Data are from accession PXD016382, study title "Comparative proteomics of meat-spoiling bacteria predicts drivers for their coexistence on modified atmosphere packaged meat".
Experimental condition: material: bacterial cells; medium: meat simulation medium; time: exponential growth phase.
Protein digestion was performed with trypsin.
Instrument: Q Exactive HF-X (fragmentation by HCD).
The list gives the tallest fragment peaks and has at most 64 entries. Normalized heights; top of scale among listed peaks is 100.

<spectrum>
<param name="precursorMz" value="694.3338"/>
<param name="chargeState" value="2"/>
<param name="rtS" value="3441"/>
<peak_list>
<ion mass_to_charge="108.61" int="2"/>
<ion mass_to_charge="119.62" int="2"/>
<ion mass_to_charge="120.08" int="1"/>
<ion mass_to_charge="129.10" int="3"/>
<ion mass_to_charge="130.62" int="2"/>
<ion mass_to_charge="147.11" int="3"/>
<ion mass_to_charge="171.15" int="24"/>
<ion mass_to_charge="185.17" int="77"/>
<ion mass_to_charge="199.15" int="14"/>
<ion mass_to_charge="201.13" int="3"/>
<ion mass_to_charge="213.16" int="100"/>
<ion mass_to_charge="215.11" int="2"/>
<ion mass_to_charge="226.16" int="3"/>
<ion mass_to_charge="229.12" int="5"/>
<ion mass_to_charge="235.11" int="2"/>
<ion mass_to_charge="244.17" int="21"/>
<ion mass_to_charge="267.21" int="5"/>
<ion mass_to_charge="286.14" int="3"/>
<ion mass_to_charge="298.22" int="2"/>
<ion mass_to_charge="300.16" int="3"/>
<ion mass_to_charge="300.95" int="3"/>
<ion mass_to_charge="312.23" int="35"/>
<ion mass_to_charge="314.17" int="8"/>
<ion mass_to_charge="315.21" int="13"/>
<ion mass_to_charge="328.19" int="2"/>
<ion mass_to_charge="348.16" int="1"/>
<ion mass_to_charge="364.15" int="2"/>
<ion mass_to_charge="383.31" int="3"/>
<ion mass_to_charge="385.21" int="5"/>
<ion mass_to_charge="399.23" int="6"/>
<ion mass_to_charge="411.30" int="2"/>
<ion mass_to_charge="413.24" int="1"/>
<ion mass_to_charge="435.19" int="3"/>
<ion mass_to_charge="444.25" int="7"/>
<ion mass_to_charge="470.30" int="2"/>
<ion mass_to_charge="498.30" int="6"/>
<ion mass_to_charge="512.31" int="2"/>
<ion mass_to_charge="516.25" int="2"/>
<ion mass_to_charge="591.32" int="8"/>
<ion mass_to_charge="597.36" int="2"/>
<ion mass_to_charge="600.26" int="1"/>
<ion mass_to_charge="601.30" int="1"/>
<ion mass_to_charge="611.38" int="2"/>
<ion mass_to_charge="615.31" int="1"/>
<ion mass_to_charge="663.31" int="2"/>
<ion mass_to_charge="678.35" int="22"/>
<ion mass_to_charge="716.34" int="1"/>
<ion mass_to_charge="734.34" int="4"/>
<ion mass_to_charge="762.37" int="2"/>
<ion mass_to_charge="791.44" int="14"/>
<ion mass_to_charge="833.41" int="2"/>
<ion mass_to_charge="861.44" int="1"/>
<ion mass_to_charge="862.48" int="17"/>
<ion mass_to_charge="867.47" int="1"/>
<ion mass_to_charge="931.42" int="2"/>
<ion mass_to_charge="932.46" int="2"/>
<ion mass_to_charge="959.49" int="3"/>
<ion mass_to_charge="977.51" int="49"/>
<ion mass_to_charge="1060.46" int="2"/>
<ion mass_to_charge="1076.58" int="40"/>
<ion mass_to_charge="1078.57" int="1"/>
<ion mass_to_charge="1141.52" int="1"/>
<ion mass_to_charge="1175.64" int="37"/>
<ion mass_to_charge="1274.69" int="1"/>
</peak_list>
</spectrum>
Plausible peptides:
- LDVESLMSHELD: low
Fragment ions:
201.13	a2
229.12	b2
328.19	b3
600.26	y5
931.42	y8
1060.46	y9
1141.52	b10